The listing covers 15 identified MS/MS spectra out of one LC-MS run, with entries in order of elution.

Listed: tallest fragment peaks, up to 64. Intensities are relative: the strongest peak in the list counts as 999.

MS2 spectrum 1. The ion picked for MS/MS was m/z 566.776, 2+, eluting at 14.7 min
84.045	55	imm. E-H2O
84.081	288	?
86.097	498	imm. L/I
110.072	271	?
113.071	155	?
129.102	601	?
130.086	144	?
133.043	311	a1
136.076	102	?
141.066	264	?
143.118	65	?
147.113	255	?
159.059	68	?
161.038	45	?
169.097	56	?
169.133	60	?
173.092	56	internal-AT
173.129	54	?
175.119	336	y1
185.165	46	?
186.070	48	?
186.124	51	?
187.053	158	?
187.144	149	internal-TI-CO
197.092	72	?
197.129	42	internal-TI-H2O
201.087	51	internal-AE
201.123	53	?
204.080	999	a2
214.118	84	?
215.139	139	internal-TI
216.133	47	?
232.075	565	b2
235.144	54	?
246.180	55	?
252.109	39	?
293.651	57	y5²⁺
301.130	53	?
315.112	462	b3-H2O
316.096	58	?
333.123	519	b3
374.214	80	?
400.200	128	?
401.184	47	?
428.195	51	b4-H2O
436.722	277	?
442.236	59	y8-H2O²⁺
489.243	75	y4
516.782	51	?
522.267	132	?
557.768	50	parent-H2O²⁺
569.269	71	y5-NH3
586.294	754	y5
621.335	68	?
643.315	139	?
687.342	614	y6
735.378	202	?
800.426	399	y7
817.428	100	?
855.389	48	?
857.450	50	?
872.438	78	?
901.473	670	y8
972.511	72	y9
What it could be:
1) C[Carbamidomethyl]ATITPNAER, 99%
Elemental formula: C45H77N15O17S; Taxon: Thermoclostridium stercorarium; Precursor neutral mass: 1131.537 Da

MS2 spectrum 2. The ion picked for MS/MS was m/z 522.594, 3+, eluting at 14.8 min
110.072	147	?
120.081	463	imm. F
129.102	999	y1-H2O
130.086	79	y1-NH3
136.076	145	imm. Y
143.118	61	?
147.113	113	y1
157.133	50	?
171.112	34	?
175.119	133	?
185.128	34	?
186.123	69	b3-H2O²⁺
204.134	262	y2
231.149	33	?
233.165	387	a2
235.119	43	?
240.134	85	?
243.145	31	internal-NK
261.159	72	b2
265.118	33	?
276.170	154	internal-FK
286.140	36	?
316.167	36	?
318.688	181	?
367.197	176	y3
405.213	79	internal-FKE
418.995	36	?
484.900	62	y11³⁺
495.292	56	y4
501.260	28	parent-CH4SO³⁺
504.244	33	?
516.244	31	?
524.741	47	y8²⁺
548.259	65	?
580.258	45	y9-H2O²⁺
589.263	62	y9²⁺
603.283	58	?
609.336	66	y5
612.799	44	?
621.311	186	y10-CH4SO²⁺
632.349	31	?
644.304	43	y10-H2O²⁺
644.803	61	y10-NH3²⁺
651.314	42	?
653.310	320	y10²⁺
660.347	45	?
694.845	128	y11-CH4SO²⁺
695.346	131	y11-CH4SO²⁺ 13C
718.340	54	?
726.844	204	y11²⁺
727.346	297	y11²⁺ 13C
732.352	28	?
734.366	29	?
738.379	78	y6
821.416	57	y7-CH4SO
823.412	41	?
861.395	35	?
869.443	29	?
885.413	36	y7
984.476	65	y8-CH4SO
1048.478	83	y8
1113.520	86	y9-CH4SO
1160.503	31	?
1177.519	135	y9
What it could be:
1) IFKEYM[Oxidation]ENKYGK, 99%
Elemental formula: C72H108N16O21S; Taxon: Acetivibrio thermocellus; Precursor neutral mass: 1564.760 Da

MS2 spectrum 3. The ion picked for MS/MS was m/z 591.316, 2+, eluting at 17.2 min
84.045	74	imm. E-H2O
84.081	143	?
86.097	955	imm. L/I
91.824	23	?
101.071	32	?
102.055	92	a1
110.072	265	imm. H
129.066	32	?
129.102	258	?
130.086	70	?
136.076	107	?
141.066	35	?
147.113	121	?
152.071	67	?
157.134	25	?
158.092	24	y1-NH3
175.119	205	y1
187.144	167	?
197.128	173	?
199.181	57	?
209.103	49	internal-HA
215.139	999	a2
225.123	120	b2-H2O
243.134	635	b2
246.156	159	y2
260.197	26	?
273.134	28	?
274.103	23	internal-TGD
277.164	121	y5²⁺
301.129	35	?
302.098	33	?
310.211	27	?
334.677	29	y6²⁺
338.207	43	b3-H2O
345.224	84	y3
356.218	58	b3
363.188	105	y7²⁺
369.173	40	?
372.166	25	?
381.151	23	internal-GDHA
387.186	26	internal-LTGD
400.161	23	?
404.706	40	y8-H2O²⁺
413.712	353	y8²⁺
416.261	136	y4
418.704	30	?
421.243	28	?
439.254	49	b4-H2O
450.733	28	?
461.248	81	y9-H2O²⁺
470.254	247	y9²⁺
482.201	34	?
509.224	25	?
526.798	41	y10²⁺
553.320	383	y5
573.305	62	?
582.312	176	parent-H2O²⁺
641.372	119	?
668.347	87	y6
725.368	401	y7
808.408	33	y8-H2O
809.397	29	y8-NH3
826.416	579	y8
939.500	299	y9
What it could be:
1) ELLTGDHAVAR, 90%
Elemental formula: C50H84N16O17; Taxon: Coprothermobacter proteolyticus; Precursor neutral mass: 1180.617 Da

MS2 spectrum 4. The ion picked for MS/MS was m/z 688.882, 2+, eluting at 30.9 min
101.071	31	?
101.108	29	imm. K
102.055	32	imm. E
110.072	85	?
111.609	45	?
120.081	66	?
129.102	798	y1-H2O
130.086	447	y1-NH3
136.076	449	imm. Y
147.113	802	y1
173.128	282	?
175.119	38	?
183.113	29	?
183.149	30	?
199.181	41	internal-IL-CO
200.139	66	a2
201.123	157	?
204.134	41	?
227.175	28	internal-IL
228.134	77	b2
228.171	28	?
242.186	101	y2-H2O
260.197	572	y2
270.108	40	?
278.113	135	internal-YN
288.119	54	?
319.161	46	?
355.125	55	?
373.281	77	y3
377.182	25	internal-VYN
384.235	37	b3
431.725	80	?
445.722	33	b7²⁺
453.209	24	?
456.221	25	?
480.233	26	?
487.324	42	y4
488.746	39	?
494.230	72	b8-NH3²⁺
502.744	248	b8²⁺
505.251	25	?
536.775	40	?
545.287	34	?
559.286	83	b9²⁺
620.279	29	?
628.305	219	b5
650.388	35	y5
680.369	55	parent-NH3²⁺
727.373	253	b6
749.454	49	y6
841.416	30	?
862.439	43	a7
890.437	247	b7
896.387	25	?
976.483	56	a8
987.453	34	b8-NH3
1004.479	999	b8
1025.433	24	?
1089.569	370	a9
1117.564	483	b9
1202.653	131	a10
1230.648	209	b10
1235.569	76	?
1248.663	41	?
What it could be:
1) LNREDVYNILK, 99%
Elemental formula: C61H101N17O19; Taxon: Acetivibrio thermocellus; Precursor neutral mass: 1375.749 Da

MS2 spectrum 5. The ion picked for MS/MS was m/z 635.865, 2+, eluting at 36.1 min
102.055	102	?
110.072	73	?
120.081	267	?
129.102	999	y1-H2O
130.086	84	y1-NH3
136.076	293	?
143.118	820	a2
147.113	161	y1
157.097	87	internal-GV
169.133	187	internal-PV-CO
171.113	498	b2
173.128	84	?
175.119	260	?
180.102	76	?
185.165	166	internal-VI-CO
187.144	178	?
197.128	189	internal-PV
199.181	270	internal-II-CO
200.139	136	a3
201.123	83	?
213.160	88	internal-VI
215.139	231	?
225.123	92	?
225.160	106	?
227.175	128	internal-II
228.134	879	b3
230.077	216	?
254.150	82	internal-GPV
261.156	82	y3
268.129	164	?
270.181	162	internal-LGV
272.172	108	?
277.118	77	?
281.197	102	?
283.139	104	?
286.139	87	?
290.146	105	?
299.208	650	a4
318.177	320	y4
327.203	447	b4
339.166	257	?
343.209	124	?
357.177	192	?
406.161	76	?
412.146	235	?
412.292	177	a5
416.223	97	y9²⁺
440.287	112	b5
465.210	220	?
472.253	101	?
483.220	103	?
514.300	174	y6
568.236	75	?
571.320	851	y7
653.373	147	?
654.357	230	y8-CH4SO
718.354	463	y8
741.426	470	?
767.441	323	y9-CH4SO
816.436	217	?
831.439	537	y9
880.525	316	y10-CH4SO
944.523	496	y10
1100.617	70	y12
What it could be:
1) GLGVIIM[Oxidation]GPVGGGK, 99%
Elemental formula: C56H99N15O16S; Taxon: Acetivibrio thermocellus; Precursor neutral mass: 1269.715 Da

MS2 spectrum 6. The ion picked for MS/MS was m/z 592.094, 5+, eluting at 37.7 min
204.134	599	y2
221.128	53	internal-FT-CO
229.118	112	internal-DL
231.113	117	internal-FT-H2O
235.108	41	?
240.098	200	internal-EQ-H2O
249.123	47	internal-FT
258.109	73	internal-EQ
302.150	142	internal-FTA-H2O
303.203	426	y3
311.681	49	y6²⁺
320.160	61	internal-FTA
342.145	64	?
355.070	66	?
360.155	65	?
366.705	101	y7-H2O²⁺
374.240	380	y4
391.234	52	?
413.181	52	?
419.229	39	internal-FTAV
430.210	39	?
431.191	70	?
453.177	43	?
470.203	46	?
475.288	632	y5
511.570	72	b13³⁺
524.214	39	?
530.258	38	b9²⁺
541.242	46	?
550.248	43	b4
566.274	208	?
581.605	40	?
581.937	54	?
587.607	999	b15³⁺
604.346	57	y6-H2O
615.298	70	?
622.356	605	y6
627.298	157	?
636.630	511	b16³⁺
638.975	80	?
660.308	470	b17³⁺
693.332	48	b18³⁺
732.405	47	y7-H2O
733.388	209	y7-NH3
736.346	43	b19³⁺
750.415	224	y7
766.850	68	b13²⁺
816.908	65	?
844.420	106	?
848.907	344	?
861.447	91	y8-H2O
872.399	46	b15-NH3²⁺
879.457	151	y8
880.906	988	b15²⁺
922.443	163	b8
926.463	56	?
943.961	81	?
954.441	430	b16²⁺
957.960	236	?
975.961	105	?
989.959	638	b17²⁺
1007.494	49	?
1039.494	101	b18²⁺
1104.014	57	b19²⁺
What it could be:
1) M[Oxidation]RVM[Oxidation]ISATHSRDDLDFAVEQFTAVGK, 99%
Elemental formula: C126H202N36O42S2; Taxon: Coprothermobacter proteolyticus; Precursor neutral mass: 2955.434 Da

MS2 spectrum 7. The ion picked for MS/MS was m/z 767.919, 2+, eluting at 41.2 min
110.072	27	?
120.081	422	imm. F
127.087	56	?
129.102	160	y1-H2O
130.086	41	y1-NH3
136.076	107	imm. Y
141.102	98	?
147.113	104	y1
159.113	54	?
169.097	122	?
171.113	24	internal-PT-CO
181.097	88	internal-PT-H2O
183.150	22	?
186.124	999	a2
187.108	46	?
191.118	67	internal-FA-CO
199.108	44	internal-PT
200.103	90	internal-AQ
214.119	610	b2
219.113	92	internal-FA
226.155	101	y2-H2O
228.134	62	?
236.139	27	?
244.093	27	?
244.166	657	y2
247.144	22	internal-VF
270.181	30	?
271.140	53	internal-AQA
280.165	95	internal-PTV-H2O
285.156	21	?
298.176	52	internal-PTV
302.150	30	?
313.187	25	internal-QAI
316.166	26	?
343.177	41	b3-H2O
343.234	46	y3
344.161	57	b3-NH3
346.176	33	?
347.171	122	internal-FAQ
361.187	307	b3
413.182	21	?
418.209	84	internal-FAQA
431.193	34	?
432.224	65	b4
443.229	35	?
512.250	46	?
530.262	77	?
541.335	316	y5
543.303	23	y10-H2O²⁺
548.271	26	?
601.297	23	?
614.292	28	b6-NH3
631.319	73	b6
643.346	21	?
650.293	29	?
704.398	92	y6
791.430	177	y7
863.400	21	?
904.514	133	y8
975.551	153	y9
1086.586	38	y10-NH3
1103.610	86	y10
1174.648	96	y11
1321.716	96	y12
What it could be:
1) NVFAQAISYPTVPK, 99%
Elemental formula: C72H111N17O20; Taxon: Coprothermobacter proteolyticus; Precursor neutral mass: 1533.823 Da

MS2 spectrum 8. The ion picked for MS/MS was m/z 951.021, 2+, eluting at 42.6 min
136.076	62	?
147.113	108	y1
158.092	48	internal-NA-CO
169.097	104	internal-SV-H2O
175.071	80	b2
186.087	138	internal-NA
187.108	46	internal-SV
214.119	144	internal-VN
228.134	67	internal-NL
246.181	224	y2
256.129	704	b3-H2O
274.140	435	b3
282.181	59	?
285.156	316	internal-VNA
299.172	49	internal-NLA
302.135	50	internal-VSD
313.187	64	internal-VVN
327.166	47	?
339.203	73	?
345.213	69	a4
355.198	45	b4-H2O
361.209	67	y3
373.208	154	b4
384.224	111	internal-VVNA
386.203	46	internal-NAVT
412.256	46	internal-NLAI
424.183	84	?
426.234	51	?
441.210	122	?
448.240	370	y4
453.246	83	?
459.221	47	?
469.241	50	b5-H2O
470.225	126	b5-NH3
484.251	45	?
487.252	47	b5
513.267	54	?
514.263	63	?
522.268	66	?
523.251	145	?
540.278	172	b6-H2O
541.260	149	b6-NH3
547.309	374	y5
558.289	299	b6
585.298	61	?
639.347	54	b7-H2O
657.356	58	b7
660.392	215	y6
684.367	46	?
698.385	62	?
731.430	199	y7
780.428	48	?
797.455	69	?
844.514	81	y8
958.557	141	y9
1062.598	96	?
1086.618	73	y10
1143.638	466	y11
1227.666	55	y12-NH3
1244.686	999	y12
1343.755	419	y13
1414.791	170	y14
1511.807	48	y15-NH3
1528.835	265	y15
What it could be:
1) SSVVNAVTGQNLAIVSDVK, 99%
Elemental formula: C81H141N23O29; Taxon: Acetivibrio thermocellus; Precursor neutral mass: 1900.027 Da

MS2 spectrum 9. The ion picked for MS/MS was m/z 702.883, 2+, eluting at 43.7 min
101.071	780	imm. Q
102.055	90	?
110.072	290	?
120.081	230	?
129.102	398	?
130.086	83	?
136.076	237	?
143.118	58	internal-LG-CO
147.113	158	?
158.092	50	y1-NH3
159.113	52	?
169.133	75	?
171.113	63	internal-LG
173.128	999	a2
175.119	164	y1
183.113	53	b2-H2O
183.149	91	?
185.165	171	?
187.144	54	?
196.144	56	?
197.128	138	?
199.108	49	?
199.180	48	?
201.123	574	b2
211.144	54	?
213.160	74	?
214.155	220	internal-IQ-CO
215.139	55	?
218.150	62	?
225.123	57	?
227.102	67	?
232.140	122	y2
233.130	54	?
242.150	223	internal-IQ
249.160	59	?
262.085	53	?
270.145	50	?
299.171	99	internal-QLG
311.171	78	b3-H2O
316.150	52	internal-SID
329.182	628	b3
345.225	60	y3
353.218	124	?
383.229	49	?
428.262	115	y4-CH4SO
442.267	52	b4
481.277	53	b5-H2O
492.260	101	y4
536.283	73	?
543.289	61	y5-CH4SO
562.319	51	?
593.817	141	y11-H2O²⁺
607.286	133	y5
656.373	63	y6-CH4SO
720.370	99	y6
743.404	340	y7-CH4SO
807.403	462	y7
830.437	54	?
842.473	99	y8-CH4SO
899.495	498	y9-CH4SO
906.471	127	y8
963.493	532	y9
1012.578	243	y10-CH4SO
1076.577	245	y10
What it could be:
1) SIQLGVSIDM[Oxidation]LGR, 99%
Elemental formula: C59H105N17O20S; Taxon: Tepidanaerobacter acetatoxydans; Precursor neutral mass: 1403.751 Da

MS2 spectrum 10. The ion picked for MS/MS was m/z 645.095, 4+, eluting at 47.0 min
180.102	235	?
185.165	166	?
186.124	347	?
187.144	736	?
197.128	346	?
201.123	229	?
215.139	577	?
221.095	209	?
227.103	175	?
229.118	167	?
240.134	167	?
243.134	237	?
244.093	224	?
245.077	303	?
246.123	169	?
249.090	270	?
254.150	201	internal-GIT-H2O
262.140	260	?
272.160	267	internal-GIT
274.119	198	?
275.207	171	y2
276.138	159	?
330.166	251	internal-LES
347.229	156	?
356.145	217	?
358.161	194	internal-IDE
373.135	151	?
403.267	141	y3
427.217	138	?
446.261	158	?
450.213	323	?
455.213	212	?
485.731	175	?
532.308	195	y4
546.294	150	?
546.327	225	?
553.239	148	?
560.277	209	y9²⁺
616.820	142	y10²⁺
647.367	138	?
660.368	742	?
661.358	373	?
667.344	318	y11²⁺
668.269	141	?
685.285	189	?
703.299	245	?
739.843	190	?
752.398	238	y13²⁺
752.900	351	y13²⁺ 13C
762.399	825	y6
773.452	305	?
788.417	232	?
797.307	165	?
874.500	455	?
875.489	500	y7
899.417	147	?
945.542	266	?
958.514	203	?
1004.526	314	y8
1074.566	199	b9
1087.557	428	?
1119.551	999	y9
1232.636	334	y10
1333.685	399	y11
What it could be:
1) VALM[Oxidation]KLESWGITIDELTEEQKK, 99%
Elemental formula: C114H189N27O38S; Taxon: Acetivibrio thermocellus; Precursor neutral mass: 2576.351 Da

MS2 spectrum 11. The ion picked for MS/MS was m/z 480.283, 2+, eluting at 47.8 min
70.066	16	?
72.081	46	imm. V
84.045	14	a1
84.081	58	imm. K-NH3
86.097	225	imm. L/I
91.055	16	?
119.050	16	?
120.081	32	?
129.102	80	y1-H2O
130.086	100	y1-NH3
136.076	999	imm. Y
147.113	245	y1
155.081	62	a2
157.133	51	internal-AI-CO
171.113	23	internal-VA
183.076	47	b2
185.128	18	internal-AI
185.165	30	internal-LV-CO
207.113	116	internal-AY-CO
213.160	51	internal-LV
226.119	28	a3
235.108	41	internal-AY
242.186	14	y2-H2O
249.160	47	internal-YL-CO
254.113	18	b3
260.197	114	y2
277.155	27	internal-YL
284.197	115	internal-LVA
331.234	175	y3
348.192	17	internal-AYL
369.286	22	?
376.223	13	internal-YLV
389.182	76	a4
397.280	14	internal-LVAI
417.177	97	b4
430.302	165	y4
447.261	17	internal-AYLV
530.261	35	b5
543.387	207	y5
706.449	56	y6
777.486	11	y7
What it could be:
1) [Gln->pyro-Glu]-QAAYLVAIK, 99%
Elemental formula: C46H74N10O12; Taxon: Tepidanaerobacter acetatoxydans; Precursor neutral mass: 958.551 Da

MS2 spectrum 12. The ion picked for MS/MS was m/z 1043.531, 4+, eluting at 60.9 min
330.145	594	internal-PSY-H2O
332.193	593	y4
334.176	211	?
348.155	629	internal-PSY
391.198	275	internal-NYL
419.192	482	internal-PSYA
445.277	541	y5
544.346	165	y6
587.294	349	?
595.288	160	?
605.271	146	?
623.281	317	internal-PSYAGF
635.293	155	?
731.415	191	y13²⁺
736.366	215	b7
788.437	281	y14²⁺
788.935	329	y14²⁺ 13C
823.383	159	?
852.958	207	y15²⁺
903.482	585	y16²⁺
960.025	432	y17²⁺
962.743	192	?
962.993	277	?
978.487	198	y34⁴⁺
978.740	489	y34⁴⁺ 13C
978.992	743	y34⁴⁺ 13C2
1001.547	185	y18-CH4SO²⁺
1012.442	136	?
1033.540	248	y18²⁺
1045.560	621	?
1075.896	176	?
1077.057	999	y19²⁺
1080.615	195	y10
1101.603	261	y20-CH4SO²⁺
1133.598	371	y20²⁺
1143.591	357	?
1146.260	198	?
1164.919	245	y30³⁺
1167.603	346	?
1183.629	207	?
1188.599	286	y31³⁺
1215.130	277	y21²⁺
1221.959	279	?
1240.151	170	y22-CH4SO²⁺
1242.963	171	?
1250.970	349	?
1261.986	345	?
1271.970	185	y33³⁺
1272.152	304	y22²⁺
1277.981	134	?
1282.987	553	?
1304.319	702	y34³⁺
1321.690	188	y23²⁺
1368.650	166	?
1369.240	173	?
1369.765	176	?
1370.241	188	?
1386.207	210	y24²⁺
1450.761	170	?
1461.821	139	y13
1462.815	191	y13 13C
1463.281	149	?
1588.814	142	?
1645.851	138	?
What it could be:
1) FLPSYAGFLM[Oxidation]EKEVNYLSM[Oxidation]LTENPQRPYYLVLGGAK, 99%
Elemental formula: C193H292N44O55S2; Taxon: Coprothermobacter proteolyticus; Precursor neutral mass: 4170.095 Da

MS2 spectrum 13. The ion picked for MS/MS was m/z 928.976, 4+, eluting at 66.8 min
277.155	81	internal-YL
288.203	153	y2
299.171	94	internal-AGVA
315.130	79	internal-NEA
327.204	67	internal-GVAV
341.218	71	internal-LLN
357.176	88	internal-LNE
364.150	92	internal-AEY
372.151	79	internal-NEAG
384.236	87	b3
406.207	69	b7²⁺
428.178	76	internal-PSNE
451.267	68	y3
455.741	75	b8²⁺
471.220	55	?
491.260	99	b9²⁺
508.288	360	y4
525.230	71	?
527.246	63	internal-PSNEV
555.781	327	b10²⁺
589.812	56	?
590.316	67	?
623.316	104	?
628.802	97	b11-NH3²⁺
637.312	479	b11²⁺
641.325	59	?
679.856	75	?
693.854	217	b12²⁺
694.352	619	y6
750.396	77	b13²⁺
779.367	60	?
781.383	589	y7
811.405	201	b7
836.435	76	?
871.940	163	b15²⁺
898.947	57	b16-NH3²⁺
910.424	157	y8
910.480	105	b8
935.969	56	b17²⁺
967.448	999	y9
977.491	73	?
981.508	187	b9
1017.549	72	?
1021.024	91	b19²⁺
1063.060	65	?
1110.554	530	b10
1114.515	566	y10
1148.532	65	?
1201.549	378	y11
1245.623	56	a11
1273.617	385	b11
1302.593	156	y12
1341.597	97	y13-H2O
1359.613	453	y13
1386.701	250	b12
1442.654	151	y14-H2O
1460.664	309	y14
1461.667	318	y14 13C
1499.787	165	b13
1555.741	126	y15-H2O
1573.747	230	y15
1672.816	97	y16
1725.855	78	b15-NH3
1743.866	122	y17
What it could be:
1) LNRPSNEVAEYLLNEAGVAVLTGTSFGESGEGYLR, 90%
Elemental formula: C162H254N44O56; Taxon: Coprothermobacter proteolyticus; Precursor neutral mass: 3711.875 Da

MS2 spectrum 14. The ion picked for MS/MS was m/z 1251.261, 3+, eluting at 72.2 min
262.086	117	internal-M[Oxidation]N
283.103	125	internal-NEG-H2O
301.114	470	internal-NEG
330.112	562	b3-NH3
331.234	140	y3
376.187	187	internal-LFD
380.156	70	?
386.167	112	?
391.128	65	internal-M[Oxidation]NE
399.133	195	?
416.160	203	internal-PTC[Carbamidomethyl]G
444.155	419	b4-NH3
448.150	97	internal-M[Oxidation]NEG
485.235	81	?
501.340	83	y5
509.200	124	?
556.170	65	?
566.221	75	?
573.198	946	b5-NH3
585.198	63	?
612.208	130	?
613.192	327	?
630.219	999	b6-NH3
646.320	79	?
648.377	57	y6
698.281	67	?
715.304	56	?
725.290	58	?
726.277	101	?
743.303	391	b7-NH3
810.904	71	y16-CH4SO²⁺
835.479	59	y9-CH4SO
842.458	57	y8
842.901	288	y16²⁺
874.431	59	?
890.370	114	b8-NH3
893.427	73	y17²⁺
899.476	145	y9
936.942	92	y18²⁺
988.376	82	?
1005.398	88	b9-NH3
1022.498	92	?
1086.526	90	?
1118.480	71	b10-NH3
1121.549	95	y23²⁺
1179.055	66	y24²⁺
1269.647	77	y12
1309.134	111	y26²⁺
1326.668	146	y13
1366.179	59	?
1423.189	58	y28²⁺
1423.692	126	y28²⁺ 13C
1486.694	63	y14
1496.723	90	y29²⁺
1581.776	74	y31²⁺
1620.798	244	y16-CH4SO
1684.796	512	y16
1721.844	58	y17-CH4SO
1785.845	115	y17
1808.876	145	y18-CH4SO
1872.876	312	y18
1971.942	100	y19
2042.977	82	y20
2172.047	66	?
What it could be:
1) QAM[Oxidation]NEGLFDIFIDAGAAVSTPTC[Carbamidomethyl]GPC[Carbamidomethyl]LGGHM[Oxidation]GILAK, 99%
Elemental formula: C161H255N43O52S4; Taxon: Acetivibrio thermocellus; Precursor neutral mass: 3750.761 Da

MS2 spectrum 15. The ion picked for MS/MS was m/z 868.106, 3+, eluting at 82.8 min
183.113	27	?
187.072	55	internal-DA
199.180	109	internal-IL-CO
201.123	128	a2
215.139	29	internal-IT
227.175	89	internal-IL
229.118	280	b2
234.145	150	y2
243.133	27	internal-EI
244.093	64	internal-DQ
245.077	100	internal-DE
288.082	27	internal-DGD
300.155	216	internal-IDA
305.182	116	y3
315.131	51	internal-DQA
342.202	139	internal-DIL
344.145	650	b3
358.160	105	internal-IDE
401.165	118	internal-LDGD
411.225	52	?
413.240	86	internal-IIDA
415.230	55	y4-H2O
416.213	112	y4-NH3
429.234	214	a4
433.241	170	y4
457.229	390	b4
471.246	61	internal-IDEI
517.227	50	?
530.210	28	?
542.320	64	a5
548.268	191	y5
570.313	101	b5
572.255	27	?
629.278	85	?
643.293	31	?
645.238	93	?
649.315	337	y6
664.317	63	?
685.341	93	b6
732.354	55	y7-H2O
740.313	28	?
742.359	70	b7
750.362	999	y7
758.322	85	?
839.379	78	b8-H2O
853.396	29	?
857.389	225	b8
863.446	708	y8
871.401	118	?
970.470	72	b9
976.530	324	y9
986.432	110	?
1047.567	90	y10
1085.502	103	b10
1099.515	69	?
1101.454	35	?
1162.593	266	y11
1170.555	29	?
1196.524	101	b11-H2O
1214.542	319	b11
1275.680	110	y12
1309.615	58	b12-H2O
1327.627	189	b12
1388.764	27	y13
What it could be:
1) IDDILDGDIDEIIDALITTDQASK, 99%
Elemental formula: C111H184N26O45; Taxon: Acetivibrio thermocellus; Precursor neutral mass: 2601.296 Da

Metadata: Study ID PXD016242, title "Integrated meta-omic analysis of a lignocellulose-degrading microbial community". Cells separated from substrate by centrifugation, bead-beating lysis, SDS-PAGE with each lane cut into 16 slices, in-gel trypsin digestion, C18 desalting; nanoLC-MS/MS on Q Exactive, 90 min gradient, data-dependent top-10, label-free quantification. Recorded for this sample: organism: SEM1b microbial consortium (Ruminiclostridium thermocellum, Coprothermobacter proteolyticus, Methanothermobacter thermautotrophicus and others); material: cells from culture; medium: spruce cellulose medium; time: 23 h. The protease here was trypsin. Instrument: Q Exactive (fragmentation by HCD).